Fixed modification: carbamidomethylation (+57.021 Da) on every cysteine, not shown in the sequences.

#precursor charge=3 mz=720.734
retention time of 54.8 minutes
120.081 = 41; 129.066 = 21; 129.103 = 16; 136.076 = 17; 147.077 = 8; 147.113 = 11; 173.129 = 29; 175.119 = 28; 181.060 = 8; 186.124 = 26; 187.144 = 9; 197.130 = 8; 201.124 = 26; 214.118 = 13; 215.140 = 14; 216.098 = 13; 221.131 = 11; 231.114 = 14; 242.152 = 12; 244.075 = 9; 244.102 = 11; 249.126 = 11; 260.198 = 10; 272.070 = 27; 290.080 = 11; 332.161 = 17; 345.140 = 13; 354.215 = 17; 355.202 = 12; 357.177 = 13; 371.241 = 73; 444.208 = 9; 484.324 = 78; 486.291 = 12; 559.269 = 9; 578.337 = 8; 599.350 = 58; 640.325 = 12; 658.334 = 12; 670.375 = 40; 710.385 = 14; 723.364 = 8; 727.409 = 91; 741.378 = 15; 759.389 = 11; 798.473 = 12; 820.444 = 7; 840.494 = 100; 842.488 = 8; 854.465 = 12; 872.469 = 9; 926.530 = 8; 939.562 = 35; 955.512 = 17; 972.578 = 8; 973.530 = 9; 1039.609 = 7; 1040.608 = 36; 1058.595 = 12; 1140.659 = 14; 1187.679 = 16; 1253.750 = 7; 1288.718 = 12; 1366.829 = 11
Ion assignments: 840.494 = y7, 727.409 = y6, 484.324 = y4, 371.241 = y3, 599.350 = y5, 120.081 = imm. F, 1040.608 = y9, 939.562 = y8, 173.129 = a2, 175.119 = y1, 186.124 = y3 2+, 201.124 = b2, 354.215 = y3-NH3, 955.512 = b9-H2O, 1187.679 = y10, 741.378 = b7-H2O, 231.114 = internal-TF-H2O, 215.140 = internal-TL, 710.385 = y6-NH3, 216.098 = internal-TN, 357.177 = internal-LQD, 345.140 = internal-TNE, 355.202 = y6-H2O 2+, 242.152 = internal-LQ, 658.334 = b6, 854.465 = b8-H2O, 640.325 = b6-H2O, 1288.718 = y11, 759.389 = b7, 249.126 = internal-TF, 187.144 = internal-TL-CO, 444.208 = b4, 973.530 = b9, 872.469 = b8, 197.130 = internal-PV
Best candidate: VTNETLTLTFTVLQDIPVR
Match confidence: high
Modified residues: none; Molecular formula: C97H162N24O31; Monoisotopic mass: 2159.1838 Da; Cleavages seen: 14 of 18; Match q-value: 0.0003; Source protein: Alpha-2-macroglobulin (A2M, Q7SIH1)

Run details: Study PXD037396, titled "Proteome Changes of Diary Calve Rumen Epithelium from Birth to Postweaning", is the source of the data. Sample organism: Bos taurus. Recorded for this sample: strain: Holstein; material: rumen epithelium. The digestion used trypsin. Instrument: Q Exactive HF; fragmentation: HCD.